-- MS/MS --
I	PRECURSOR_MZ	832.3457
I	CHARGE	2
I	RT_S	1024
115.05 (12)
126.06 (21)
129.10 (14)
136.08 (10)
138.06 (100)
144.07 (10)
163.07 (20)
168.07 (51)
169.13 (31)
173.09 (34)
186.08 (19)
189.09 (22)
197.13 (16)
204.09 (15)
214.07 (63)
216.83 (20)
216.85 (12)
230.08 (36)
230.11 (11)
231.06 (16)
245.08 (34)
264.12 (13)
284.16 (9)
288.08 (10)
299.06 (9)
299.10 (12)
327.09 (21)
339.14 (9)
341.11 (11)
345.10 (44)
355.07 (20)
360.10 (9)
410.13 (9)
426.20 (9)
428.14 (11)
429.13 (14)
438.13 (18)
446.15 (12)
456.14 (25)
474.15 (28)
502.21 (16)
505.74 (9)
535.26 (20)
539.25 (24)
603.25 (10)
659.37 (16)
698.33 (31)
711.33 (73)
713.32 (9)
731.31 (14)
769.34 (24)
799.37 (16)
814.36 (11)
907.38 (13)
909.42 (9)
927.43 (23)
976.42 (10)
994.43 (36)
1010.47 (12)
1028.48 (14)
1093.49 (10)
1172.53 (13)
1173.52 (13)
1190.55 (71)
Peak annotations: [(163.07, "y2"), (264.12, "y3"), (907.38, "y9"), (994.43, "y10"), (1093.49, "y11"), (1190.55, "y12"), (115.05, "b2"), (230.08, "b3"), (345.10, "b4"), (474.15, "b5"), (976.42, "y10-H2O"), (1172.53, "y12-H2O"), (1173.52, "y12-NH3"), (327.09, "b4-H2O"), (456.14, "b5-H2O"), (446.15, "a5"), (284.16, "internal-PVS"), (288.08, "internal-GDD"), (339.14, "internal-SGGH"), (360.10, "internal-DDE"), (535.26, "internal-PVSGGH"), (136.08, "Y immonium")]
Rank 1: GGDDEPVSGGHYTQTSG, probability 0.99
Explained intensity: 33% | Bonds covered: 9 of 16 | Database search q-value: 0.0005 | Protein match: Uncharacterized protein (HERILL_LOCUS12053, A0A7R8UZL1)

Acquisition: Sample species: Hermetia illucens. Sample conditions: material: whole larvae; time: fifth-instar larvae, 24 h after challenge; treatment: untreated control; extract: 8 M urea lysate, ultrafiltration filtrate (peptides). There was no protease digestion in this experiment. Which instrument and fragmentation? Q Exactive HF-X and HCD.